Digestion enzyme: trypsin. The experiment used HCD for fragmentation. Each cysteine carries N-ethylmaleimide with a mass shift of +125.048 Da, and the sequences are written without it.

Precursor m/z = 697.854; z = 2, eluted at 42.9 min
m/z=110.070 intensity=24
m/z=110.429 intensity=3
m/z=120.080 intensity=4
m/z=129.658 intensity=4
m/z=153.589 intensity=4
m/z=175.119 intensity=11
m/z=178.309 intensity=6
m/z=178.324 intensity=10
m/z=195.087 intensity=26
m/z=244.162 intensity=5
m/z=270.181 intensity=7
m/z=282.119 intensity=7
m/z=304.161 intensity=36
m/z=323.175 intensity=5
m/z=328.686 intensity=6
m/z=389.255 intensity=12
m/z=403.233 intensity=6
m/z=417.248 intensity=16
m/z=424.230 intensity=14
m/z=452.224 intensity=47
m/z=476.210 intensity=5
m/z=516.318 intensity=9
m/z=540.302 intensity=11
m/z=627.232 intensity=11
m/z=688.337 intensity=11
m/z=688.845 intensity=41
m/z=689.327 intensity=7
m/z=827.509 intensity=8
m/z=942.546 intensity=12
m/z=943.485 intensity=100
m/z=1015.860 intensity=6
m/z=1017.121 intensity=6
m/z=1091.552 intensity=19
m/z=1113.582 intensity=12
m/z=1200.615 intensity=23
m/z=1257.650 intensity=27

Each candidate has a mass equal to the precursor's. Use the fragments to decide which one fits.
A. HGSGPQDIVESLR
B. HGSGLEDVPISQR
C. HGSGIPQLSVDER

Pick C, HGSGIPQLSVDER. The matched b and y ions number 6 for A, 8 for B and 10 for C.

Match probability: 99%
Labelled peaks:
110.07 → imm. H
175.12 → y1
195.09 → b2
282.12 → b3
304.16 → y2
424.23 → a5
452.22 → b5
688.85 → parent-H2O^2+
943.49 → y8
1091.55 → b11
1113.58 → y10
1200.62 → y11
1257.65 → y12